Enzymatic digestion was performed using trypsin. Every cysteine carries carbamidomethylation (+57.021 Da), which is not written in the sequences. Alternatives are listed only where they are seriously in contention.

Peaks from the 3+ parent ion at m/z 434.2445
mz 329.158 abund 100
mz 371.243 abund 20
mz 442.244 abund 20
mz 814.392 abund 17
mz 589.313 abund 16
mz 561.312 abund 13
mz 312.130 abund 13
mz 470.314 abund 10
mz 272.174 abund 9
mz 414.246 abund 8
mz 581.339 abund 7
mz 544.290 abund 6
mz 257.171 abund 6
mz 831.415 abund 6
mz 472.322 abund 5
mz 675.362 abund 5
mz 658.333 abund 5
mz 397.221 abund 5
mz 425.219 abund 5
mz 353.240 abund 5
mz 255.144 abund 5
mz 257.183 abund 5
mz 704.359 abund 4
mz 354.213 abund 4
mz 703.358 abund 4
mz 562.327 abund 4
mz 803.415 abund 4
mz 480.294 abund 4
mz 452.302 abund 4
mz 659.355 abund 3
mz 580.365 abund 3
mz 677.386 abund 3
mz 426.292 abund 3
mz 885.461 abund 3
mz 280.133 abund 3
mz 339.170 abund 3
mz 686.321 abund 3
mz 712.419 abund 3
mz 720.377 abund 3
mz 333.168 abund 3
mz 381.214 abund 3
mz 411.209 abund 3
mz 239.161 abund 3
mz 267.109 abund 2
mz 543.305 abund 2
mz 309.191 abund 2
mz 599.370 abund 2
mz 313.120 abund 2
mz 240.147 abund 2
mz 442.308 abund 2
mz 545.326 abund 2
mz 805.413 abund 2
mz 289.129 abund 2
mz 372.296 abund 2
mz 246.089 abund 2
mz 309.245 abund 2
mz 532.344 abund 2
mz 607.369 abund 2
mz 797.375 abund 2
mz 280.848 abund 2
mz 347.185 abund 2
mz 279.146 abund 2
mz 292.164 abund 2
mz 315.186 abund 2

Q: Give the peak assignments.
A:
| m/z | ion |
|---|---|
| 255.144 | y2-NH3 |
| 272.174 | y2 |
| 312.130 | b3-NH3 |
| 329.158 | b3 |
| 354.213 | y3-NH3 |
| 371.243 | y3 |
| 414.246 | a4 |
| 425.219 | b4-NH3 |
| 442.244 | b4 |
| 452.302 | y4-H2O |
| 470.314 | y4 |
| 581.339 | y5-NH3 |
| 589.313 | b5 |
| 675.362 | a6 |
| 703.358 | b6 |
| 712.419 | y6 |
| 814.392 | b7-NH3 |
| 831.415 | b7 |

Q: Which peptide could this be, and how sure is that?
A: RGDIFNQVVPR (prob. 0.99)